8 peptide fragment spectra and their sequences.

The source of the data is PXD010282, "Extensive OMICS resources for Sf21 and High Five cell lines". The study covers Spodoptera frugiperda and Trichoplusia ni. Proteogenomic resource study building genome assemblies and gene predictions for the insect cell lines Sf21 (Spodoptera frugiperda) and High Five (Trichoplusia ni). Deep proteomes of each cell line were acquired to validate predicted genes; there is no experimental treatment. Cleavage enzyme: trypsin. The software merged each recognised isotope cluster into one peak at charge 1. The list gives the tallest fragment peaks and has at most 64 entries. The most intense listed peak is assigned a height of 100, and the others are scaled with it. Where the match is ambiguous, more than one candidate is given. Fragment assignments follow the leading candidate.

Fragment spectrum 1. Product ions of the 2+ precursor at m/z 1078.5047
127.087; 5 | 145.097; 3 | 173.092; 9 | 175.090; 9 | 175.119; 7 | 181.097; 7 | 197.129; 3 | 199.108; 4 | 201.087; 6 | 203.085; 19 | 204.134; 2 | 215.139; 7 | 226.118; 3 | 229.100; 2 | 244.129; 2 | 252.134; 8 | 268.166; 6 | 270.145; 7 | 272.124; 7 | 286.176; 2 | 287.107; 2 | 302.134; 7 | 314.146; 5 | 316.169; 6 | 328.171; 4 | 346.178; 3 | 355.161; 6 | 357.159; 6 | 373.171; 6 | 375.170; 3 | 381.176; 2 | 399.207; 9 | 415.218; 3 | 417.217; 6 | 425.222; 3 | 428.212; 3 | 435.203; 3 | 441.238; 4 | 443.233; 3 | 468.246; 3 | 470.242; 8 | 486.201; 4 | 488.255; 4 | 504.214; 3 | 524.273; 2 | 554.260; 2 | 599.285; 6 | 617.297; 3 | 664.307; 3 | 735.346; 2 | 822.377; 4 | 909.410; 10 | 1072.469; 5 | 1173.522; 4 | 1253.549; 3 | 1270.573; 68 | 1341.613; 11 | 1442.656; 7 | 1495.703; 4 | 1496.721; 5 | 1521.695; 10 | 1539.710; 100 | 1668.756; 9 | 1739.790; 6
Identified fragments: {"145.097": "int(TA-CO)", "173.092": "int(TA)", "175.090": "a2", "175.119": "y1", "181.097": "int(PT-H2O)", "197.129": "int(LT-H2O)", "199.108": "int(PT)", "201.087": "int(AE)", "203.085": "b2", "215.139": "int(LT)", "252.134": "int(PTA-H2O)", "268.166": "int(LTA-H2O)", "270.145": "int(PTA)", "286.176": "int(LTA)", "302.134": "int(TAE)", "316.169": "b3", "328.171": "int(MLT-H2O)", "346.178": "int(MLT)", "399.207": "b4-H2O", "415.218": "int(LTAE)", "417.217": "b4", "435.203": "y3", "468.246": "int(PTAPT)", "470.242": "b5-H2O", "488.255": "b5", "599.285": "b6-H2O", "617.297": "b6", "664.307": "y5", "735.346": "y6", "822.377": "y7", "909.410": "y8", "1072.469": "y9", "1173.522": "y10", "1253.549": "y11-NH3", "1270.573": "y11", "1341.613": "y12", "1442.656": "y13", "1521.695": "y14-H2O", "1539.710": "y14", "1668.756": "y15", "1739.790": "y16"}
Top hit: AMLTAEPTAPTYSSATQMER, probability 99%
Mods: none
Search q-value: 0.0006
Species: Spodoptera frugiperda

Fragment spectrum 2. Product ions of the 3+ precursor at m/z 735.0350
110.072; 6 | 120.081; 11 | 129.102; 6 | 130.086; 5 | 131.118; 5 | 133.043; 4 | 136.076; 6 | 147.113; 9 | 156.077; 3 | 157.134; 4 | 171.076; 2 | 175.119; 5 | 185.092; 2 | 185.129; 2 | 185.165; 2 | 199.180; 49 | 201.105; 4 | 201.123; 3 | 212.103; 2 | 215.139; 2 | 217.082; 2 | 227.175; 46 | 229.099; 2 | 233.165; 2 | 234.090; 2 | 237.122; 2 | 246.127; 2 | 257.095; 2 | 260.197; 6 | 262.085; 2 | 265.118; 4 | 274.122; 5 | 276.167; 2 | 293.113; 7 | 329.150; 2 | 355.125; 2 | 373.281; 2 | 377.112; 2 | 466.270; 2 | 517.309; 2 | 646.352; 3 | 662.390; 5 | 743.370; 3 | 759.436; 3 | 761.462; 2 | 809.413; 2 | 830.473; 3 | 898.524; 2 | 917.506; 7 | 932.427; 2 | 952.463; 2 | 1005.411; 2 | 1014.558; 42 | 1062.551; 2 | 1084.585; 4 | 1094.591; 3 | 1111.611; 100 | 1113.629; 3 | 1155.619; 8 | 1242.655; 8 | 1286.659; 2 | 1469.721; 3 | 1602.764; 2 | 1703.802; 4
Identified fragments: {"110.072": "imm. H", "129.102": "y1-H2O", "130.086": "y1-NH3", "133.043": "imm. C(cam)", "147.113": "y1", "199.180": "a2", "227.175": "b2", "260.197": "y2", "274.122": "int(MAA)", "373.281": "y3", "377.112": "int(C[Carbamidomethyl]TD)", "662.390": "y6", "761.462": "y7", "898.524": "y8", "932.427": "y17 2+", "1084.585": "y10", "1155.619": "y11", "1286.659": "y12", "1469.721": "y14-H2O", "1602.764": "y15", "1703.802": "y16"}
Top hit: ILIC[Carbamidomethyl]TDSNMAADHVASMLIK, probability 99%
Mods: carbamidomethylation on C4
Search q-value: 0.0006

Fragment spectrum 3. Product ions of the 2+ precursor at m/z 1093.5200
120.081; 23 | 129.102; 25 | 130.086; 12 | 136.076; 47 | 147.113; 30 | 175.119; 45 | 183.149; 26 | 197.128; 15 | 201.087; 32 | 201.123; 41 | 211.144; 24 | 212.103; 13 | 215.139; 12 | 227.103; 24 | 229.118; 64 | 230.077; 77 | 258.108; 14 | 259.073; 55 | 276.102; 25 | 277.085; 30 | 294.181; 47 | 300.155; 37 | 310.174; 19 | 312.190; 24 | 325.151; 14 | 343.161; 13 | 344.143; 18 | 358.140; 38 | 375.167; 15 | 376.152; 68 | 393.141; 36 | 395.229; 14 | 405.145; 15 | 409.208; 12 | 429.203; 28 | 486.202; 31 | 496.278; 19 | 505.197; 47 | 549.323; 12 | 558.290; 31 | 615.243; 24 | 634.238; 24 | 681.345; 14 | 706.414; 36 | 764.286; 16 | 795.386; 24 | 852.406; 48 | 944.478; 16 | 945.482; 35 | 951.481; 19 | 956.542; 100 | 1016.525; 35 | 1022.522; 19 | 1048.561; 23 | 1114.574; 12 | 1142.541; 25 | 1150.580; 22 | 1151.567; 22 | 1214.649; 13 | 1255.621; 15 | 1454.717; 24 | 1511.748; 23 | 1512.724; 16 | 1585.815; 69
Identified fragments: {"120.081": "imm. F", "129.102": "y1-H2O", "130.086": "y1-NH3", "136.076": "imm. Y", "147.113": "y1", "201.123": "a2", "229.118": "b2", "300.155": "int(EVA)", "310.174": "y2", "358.140": "b3-H2O", "375.167": "int(VM[Oxidation]Q)", "376.152": "b3", "405.145": "int(M[Oxidation]QE)", "486.202": "b4-H2O", "615.243": "b5-H2O", "681.345": "y5", "1142.541": "y9", "1255.621": "y10", "1454.717": "y12"}
Top hit: EVM[Oxidation]QEVAQLAQFDEELYK, probability 90%
Mods: oxidation on M3
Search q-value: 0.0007

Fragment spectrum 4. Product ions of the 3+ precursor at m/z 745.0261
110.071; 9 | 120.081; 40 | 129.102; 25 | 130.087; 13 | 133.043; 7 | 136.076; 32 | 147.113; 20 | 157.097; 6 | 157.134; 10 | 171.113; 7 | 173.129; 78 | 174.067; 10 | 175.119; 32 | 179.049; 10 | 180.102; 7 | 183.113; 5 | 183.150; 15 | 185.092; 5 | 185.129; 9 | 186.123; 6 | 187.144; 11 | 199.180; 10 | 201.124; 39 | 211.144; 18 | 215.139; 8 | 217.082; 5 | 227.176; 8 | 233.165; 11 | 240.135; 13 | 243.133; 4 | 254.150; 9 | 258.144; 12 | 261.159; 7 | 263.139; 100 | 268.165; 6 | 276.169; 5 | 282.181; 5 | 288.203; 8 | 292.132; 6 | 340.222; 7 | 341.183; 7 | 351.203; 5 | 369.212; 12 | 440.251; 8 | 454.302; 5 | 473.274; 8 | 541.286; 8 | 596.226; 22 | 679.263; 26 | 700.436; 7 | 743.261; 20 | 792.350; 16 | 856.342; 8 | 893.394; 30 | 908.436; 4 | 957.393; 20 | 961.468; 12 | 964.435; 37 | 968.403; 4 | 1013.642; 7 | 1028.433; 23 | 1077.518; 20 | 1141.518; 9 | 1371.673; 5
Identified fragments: {"133.043": "imm. C(cam)", "136.076": "imm. Y", "173.129": "a2", "175.119": "y1", "183.113": "b2-H2O", "201.124": "b2", "240.135": "b3-H2O", "258.144": "b3", "276.169": "y2", "341.183": "b4-H2O", "440.251": "b5-H2O", "596.226": "y4", "679.263": "y5-CH4SO", "743.261": "y5", "792.350": "y6-CH4SO", "856.342": "y6", "893.394": "y7-CH4SO", "908.436": "b9", "957.393": "y7", "961.468": "b10-H2O", "964.435": "y8-CH4SO", "1028.433": "y8", "1077.518": "y9-CH4SO", "1141.518": "y9"}
Top hit: TVGTVYATDAILATIM[Oxidation]C[Carbamidomethyl]C[Carbamidomethyl]TR, probability 99%
Mods: oxidation on M16, carbamidomethylation on C17 and carbamidomethylation on C18
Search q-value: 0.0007

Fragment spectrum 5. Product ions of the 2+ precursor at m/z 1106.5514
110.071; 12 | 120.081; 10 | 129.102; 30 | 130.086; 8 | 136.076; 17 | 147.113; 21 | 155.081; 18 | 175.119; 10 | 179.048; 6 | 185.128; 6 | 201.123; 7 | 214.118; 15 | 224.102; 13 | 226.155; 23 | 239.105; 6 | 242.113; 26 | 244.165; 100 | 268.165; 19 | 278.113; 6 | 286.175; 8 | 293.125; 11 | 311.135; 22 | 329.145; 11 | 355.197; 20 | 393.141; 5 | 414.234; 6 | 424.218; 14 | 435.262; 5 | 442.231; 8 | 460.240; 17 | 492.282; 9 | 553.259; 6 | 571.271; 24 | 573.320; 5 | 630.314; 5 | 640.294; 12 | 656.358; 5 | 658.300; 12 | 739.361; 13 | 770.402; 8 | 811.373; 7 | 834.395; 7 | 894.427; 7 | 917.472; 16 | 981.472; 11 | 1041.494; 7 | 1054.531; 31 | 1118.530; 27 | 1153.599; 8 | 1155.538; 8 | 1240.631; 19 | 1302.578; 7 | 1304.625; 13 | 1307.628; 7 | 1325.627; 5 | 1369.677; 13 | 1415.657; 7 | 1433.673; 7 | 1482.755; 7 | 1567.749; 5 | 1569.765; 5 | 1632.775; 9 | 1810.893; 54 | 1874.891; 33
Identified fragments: {"110.071": "imm. H", "120.081": "imm. F", "129.102": "y1-H2O", "130.086": "y1-NH3", "147.113": "y1", "224.102": "int(PGS-H2O)", "226.155": "y2-H2O", "242.113": "int(PGS)", "244.165": "y2", "268.165": "int(LPG)", "329.145": "int(PGSS)", "355.197": "y3-H2O", "435.262": "b4", "442.231": "y4-H2O", "460.240": "y4", "492.282": "b5", "571.271": "int(PGSSLE)", "573.320": "y5", "656.358": "y6-CH4SO", "770.402": "y7-CH4SO", "834.395": "y7", "917.472": "y8-CH4SO", "981.472": "y8", "1054.531": "y9-CH4SO", "1118.530": "y9", "1153.599": "y10-CH4SO", "1240.631": "y11-CH4SO", "1304.625": "y11", "1369.677": "y12-CH4SO", "1415.657": "y12-H2O", "1433.673": "y12", "1482.755": "y13-CH4SO", "1810.893": "y17-CH4SO", "1874.891": "y17"}
Top hit: [Gln->pyro-Glu]-QLLPGSSLESVHFNM[Oxidation]ISEPK, probability 99%
Mods: cyclisation to pyroglutamate on the N-terminus and oxidation on M15
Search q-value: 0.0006
Species: Spodoptera frugiperda

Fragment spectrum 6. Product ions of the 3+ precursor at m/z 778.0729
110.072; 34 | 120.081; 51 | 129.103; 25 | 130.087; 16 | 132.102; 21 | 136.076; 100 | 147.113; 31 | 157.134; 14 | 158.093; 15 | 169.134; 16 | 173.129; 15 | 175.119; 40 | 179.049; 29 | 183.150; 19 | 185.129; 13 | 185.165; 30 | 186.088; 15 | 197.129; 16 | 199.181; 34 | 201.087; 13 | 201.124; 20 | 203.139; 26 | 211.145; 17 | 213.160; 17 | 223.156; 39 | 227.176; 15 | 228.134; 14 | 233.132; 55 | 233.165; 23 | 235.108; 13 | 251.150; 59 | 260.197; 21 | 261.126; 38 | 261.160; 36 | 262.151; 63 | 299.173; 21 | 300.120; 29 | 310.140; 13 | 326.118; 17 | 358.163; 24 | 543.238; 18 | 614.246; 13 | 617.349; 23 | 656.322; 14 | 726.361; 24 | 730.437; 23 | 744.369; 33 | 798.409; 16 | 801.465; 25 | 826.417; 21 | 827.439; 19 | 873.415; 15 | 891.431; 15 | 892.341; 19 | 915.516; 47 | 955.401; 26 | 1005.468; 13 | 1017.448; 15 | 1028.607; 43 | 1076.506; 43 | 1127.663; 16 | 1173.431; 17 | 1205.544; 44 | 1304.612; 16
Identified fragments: {"110.072": "imm. H", "129.103": "y1-H2O", "130.087": "y1-NH3", "147.113": "y1", "223.156": "a2", "251.150": "b2", "260.197": "y2", "299.173": "int(INA)", "310.140": "int(PPD)", "358.163": "int(IDE)", "617.349": "y5", "730.437": "y6", "744.369": "b7-H2O", "801.465": "y7", "827.439": "y15-H2O 2+", "873.415": "b8-H2O", "891.431": "b8", "915.516": "y8", "1005.468": "b9", "1028.607": "y9", "1076.506": "b10", "1127.663": "y10", "1205.544": "b11", "1304.612": "b12"}
Top hit: HLPPDTTENAEVINAIDEIIK, probability 99%
Mods: none
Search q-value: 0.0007

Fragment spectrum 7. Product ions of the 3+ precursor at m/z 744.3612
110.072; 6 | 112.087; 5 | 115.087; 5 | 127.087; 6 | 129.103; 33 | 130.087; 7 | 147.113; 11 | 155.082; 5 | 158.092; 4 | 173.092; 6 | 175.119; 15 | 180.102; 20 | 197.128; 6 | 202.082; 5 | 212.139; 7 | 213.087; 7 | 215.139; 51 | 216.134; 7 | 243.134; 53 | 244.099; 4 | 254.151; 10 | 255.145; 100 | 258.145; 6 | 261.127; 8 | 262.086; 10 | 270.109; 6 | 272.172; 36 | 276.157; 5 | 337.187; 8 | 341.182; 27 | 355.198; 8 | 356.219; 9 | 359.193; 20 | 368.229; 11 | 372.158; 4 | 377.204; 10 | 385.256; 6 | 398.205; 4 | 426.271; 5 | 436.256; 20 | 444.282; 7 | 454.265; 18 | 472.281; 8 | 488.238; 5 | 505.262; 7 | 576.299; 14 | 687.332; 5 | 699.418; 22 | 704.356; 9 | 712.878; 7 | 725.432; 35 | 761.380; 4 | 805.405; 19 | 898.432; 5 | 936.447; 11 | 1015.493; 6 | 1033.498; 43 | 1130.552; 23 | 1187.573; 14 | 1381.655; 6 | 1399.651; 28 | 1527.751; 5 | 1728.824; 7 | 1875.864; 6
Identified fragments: {"127.087": "int(GP-CO)", "129.103": "y1-H2O", "130.087": "y1-NH3", "147.113": "y1", "155.082": "int(GP)", "180.102": "y3-H2O 2+", "202.082": "int(NS)", "213.087": "int(PD)", "215.139": "a2", "216.134": "int(SK)", "243.134": "b2", "258.145": "y2-H2O", "261.127": "int(LM[Oxidation])", "262.086": "int(M[Oxidation]N)", "270.109": "int(PDG)", "276.157": "y2", "341.182": "int(KPD)", "356.219": "b3", "359.193": "y3-H2O", "377.204": "y3", "398.205": "int(KPDG)", "488.238": "y4-NH3", "505.262": "y4", "576.299": "y5", "687.332": "y6-NH3", "704.356": "y6", "805.405": "y7", "936.447": "y8", "1015.493": "y9-H2O", "1033.498": "y9", "1130.552": "y10", "1187.573": "y11", "1399.651": "y13", "1527.751": "y14", "1728.824": "y16", "1875.864": "y17"}
Top hit: LELM[Oxidation]NSKPDGPPMTQAQTEK, probability 99%
Mods: oxidation on M4
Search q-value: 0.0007

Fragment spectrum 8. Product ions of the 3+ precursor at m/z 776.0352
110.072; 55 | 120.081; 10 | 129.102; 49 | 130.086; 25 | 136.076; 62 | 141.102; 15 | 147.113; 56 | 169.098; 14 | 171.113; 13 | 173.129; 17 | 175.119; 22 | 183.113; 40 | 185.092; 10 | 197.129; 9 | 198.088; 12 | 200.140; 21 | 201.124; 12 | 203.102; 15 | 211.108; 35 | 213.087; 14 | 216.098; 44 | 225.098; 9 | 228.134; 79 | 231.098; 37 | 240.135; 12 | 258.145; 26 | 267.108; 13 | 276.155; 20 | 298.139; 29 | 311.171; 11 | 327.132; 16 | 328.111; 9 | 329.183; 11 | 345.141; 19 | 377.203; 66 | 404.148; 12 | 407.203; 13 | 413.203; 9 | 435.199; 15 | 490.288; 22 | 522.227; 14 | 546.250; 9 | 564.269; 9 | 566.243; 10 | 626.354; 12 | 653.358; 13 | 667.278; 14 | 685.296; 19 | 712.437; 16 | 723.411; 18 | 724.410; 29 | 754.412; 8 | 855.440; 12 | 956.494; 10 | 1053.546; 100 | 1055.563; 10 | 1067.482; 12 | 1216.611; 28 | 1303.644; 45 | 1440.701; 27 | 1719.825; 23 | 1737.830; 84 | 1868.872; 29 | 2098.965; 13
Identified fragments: {"110.072": "imm. H", "129.102": "y1-H2O", "130.086": "y1-NH3", "136.076": "imm. Y", "141.102": "int(PA-CO)", "147.113": "y1", "169.098": "int(PA)", "185.092": "int(TT-H2O)", "198.088": "int(NT-H2O)", "200.140": "a2", "203.102": "int(TT)", "211.108": "b2-NH3", "213.087": "int(TE-H2O)", "216.098": "int(NT)", "225.098": "int(HS)", "228.134": "b2", "231.098": "int(TE)", "258.145": "y2-H2O", "267.108": "int(EH)", "276.155": "y2", "298.139": "int(PAE)", "311.171": "b3-H2O", "327.132": "int(NTE-H2O)", "329.183": "b3", "345.141": "int(NTE)", "377.203": "y3", "435.199": "int(PAEH)", "490.288": "y4", "522.227": "int(PAEHS)", "564.269": "int(PTTTY)", "685.296": "int(PAEHSY)", "855.440": "y7", "956.494": "y8", "1053.546": "y9", "1216.611": "y10", "1303.644": "y11", "1440.701": "y12", "1719.825": "y15-H2O", "1737.830": "y15", "1868.872": "y16", "2098.965": "y18"}
Top hit: INTEMPAEHSYPTTTYITEK, probability 99%
Mods: none
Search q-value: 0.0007